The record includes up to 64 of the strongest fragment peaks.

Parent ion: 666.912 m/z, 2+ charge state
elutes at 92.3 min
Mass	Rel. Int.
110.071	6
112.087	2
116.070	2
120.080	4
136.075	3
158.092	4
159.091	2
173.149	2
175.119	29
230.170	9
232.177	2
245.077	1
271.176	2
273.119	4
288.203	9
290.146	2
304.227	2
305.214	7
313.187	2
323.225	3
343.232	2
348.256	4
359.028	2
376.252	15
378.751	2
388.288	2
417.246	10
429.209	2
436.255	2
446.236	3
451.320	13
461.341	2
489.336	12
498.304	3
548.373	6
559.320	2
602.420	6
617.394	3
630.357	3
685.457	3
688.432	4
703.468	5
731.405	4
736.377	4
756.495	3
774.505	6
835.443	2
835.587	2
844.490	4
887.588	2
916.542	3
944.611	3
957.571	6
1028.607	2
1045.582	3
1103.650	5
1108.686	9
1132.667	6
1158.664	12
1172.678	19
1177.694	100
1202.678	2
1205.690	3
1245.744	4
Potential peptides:
1. [TMTpro]-AIITALGVDR - 99%
PTMs: a TMTpro tag on the N-terminus
Calculated mass: 1331.8097 Da
Intensity explained: 33%
Backbone bonds with an ion: 9 of 9
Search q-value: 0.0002
From protein: Stalled ribosome sensor GCN1 (Gcn1, E9PVA8)
Species: Mus musculus
Observed mass: 1331.809 Da
Fragment annotation: 112.087 [Imm-R-NH3]; 158.092 [y1-NH3]; 175.119 [y1]; 273.119 [y2-NH3]; 290.146 [y2]; 305.214 [whole tag]; 348.256 [a1]; 376.252 [b1]; 429.209 [y4-NH3]; 446.236 [y4]; 461.341 [a2]; 489.336 [b2]; 559.320 [y5]; 602.420 [b3]; 630.357 [y6]; 685.457 [b4-H2O]; 703.468 [b4]; 731.405 [y7]; 756.495 [b5-H2O]; 774.505 [b5]; 844.490 [y8]; 887.588 [b6]; 944.611 [b7]; 957.571 [y9]

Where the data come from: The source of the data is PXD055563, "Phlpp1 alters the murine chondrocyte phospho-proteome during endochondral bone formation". The biological material was derived from Mus musculus. Recorded for this sample: material: chondrocytes; extract: total protein (unenriched); fraction: 03. The proteins were cleaved with trypsin. The instrument used was Orbitrap Fusion Lumos.